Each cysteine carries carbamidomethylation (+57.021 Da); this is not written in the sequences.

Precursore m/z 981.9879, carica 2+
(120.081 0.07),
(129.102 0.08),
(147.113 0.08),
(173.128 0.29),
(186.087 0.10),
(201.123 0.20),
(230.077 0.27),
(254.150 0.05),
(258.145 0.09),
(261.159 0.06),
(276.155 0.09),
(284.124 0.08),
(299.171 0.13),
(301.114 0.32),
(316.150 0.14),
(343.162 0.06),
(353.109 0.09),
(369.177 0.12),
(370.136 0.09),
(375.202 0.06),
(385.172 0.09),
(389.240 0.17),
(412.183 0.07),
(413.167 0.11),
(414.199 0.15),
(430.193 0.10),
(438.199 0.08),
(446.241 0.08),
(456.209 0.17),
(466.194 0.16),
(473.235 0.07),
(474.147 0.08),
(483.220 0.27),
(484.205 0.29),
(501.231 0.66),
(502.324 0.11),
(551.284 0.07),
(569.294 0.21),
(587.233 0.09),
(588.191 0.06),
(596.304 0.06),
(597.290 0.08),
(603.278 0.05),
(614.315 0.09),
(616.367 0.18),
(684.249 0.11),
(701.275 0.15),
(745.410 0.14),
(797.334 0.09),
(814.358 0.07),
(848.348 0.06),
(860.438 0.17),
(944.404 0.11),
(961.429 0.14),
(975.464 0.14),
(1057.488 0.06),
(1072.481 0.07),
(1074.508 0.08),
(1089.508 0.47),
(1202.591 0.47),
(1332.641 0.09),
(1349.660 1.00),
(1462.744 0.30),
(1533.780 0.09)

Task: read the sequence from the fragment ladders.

A neutral mass of 1961.961 Da follows from the precursor at m/z 981.9879 with charge 2+.

y fragments, read from the C-terminus, starting with one water and one proton (19.018):
y1 147.113: +128.095 = K
y2 276.155: +129.042 = E
y3 389.240: +113.085 = L/I
y4 502.324: +113.084 = L/I
y5 616.367: +114.043 = N
y6 745.410: +129.043 = E
y7 860.438: +115.028 = D
y8 975.464: +115.026 = D
y9 1089.508: +114.044 = N
y10 1202.591: +113.083 = L/I
y11 1349.660: +147.069 = F
y12 1462.744: +113.084 = L/I
y13 1533.780: +71.036 = A
Delta mass, final y ion to intact peptide (MH+): 429.19 = a gap that this step does not resolve

With a proton (1.007) as the starting point, the b ladder from the N-terminus reads:
b2 201.123: +200.116 = a gap that fits L/I + S, or T + V (order open)
b3 316.150: +115.027 = tentatively D
b4 430.193: +114.043 = N
b5 501.231: +71.038 = A
b6 614.315: +113.084 = L/I

The steps fix (200.116 Da)(115.027 Da)NALFLNDDENLLEK, where a mass stands for residues that they leave open. L is written for L/I.

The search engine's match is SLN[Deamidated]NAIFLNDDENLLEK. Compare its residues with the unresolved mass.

Gap 200.116 -> SL (200.116)
Gap 115.027 -> N[Deamidated] (115.027)
Calculated mass 1961.958 Da; observed 1961.961 Da.

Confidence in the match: firm, 98%
Fragment annotation: 120.08 = imm(F) | 129.10 = y1-H2O | 147.11 = y1 | 173.13 = a2 | 186.09 = internal NA | 201.12 = b2 | 230.08 = internal N[Deamidated]N | 258.15 = y2-H2O | 261.16 = internal IF | 276.16 = y2 | 299.17 = internal NAI | 301.11 = internal N[Deamidated]NA | 316.15 = b3 | 343.16 = internal LN[Deamidated]N | 375.20 = internal FLN | 389.24 = y3 | 412.18 = b4-H2O | 413.17 = b4-NH3 | 414.20 = internal LN[Deamidated]NA | 430.19 = b4 | 446.24 = internal NAIF | 473.24 = a5 | 474.15 = internal NDDE | 483.22 = b5-H2O | 484.21 = b5-NH3 | 501.23 = b5 | 502.32 = y4 | 596.30 = b6-H2O | 597.29 = b6-NH3 | 614.32 = b6 | 616.37 = y5 | 745.41 = y6 | 860.44 = y7 | 975.46 = y8 | 1072.48 = y9-NH3 | 1089.51 = y9 | 1202.59 = y10 | 1332.64 = y11-NH3 | 1349.66 = y11 | 1462.74 = y12 | 1533.78 = y13